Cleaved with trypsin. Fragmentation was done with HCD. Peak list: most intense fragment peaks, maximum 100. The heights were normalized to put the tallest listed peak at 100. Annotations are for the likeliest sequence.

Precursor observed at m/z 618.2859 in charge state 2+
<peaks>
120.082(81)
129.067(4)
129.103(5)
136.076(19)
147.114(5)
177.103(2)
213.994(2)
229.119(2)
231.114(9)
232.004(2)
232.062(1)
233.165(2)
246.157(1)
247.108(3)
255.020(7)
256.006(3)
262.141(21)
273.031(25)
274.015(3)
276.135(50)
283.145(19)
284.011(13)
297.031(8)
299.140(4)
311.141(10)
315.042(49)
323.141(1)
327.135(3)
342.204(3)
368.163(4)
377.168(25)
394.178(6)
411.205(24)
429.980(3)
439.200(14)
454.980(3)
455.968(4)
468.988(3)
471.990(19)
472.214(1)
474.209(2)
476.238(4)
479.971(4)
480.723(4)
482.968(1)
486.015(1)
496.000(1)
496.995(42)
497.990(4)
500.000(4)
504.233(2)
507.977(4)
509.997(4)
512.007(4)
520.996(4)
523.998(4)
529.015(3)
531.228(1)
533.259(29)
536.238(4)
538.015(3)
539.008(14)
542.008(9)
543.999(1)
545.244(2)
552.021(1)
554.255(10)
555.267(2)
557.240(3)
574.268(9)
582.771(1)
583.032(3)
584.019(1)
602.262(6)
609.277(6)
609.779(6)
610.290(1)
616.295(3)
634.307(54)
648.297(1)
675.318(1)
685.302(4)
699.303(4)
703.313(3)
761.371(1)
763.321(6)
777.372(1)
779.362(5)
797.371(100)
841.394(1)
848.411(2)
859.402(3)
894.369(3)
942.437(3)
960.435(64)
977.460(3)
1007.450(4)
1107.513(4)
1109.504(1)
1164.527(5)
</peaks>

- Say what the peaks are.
  y1 147.11, y2 262.14, y3 377.17, y4 476.24, y5 533.26, y6 634.31, y7 797.37, y8 960.44, y8++ 480.72, y9 1107.51, y9++ 554.26, y10 1164.53, y10++ 582.77, b2 129.07, b3 276.14, b4 439.20, b5 602.26, b6 703.31, b8 859.40, y1-H2O 129.10, y6-H2O 616.30, y7-H2O 779.36, b6-H2O 685.30, b8-H2O 841.39, a4 411.21, a5 574.27, a6 675.32, precursor-H2O++ 609.28, internal FY-CO 283.15, internal YY-CO 299.14, internal FY 311.14, internal YY 327.14, internal GFY 368.16, internal GFYY 531.23, immonium F 120.08, immonium Y 136.08, precursor-H2O++ isotope 609.78

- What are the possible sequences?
  #1 AGFYYTGVN[Deamidated]DK [confident]

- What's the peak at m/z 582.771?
  At m/z 582.771 the ion is y10++, which denotes the last 10 residues (GFYYTGVNDK), charge 2+.

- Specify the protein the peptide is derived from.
  Baculoviral IAP repeat-containing protein 2 (BIRC2, Q13490), residues 70 to 80; it is shared, with other genes numbering 1.

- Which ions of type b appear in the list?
  b2, b3, b4, b5, b6 and b8.

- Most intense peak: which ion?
  mz=797.371; ion=y7; description=the last 7 residues (YTGVNDK), charge 1+